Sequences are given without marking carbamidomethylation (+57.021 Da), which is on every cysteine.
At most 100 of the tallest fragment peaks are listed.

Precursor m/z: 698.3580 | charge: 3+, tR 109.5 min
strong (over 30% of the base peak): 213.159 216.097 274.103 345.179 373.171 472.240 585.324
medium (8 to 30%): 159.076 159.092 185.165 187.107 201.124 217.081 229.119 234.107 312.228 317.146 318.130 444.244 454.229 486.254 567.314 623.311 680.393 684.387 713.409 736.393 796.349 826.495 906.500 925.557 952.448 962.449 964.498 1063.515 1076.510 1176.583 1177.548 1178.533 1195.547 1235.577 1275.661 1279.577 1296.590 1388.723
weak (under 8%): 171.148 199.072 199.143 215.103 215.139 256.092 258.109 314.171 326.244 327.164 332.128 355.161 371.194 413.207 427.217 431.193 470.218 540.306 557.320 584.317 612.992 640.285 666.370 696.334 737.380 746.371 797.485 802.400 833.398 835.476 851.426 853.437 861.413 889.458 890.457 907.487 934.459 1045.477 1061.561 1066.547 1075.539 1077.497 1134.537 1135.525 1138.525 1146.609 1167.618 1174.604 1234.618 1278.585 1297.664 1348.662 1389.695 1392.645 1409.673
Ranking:
  TGDVVIVLTGWRPGSGYTNT | near certain, 99%
Formula: C93H145N25O30 | Calculated mass: 2092.0589 Da | Precursor mass error: -3.2 ppm | Bonds covered: 12 of 19 | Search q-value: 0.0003 | Precursor neutral mass: 2092.052 Da | Cleavage: one end was not made by the enzyme
Ions assigned: b_2 (159.076), immonium W (159.092), internal VV-CO (171.148), internal VI-CO (185.165), internal DV-CO (187.107), internal VV (199.143), internal VI (213.159), internal DV (215.103), internal LT (215.139), y_2-H2O (216.097), y_2-NH3 (217.081), y_2 (234.107), b_3-H2O (256.092), b_3 (274.103), internal VVI (312.228), internal DVV (314.171), y_3-H2O (317.146), y_3-NH3 (318.130), internal IVL (326.244), a_4 (345.179), b_4-H2O (355.161), internal GDVV (371.194), b_4 (373.171), a_5 (444.244), b_5-H2O (454.229), b_5 (472.240), b_6-H2O (567.314), b_6 (585.324), y_12-NH3 2+ (640.285), b_7 (684.387), y_13-H2O 2+ (696.334), y_14-NH3 2+ (746.371), y_8 (796.349), b_8 (797.485), y_9 (952.448), y_10 (1138.525), y_11-H2O (1177.548), y_11-NH3 (1178.533), y_11 (1195.547), y_12-H2O (1278.585), y_12-NH3 (1279.577), y_12 (1296.590), y_13-NH3 (1392.645), y_13 (1409.673)

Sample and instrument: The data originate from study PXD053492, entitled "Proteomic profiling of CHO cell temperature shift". Sample: Cricetulus griseus. Experimental condition: strain: CHO-K1 (monoclonal antibody producing); material: cells; medium: SFM-II; treatment: temperature shift to 31 °C. Digestion protease: trypsin. MS instrument: Orbitrap Eclipse | fragmentation: HCD.